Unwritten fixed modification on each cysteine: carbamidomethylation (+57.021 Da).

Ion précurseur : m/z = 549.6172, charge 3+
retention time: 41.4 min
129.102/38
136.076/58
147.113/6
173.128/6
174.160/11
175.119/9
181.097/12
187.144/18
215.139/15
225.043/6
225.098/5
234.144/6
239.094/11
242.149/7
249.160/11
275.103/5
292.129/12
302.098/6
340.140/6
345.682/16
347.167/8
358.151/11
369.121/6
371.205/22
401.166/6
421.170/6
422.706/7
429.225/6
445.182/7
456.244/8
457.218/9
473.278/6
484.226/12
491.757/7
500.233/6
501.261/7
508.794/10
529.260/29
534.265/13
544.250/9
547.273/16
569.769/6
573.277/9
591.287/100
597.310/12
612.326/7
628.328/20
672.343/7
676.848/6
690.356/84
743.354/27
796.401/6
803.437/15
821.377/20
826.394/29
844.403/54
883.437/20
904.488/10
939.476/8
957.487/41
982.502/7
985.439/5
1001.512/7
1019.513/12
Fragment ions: 591.287 -> y5 | 690.356 -> y6 | 136.076 -> imm(Y) | 844.403 -> b8 | 957.487 -> b9 | 129.102 -> y1-H2O | 529.260 -> b5 | 826.394 -> b8-H2O | 743.354 -> b7 | 371.205 -> y3 | 628.328 -> b6 | 187.144 -> internal TL-CO | 345.682 -> y6²⁺ | 803.437 -> y7 | 215.139 -> internal TL | 534.265 -> y4 | 1019.513 -> y9 | 358.151 -> internal GYH | 904.488 -> y8 | 457.218 -> internal VGYH | 573.277 -> y5-H2O | 939.476 -> b9-H2O | 672.343 -> y6-H2O | 422.706 -> b8²⁺ | 445.182 -> internal GYHS | 1001.512 -> y9-H2O | 234.144 -> y2 | 147.113 -> y1 | 302.098 -> internal DGE | 401.166 -> internal DGEV | 225.098 -> internal HS
Best candidate: KDGEVVDTLVGYHSK
Posterior probability: 0.99
Formula: C72H115N19O25 | Calculated mass: 1645.8312 Da | Precursor mass error: -0.8 ppm | Explained intensity: 70% | Bond coverage: 10 of 14 | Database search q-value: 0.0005 | Residues the ladder does not order: K1-V5
Probable second peptide in the scan: YQELQVSAQLHGDR (3+), giving 175.119 -> y1 | 292.129 -> b2 | 347.167 -> y3 | 421.170 -> b3 | 484.226 -> y4 | 597.310 -> y5 | 796.401 -> y7 | 883.437 -> y8 | 982.502 -> y9

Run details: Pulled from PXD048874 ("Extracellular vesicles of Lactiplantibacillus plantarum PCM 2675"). Sample details: organism: Lactiplantibacillus plantarum; strain: PCM 2675; material: extracellular vesicles; medium: MRS agar. Digestion was done with trypsin. Acquired on Q Exactive HF.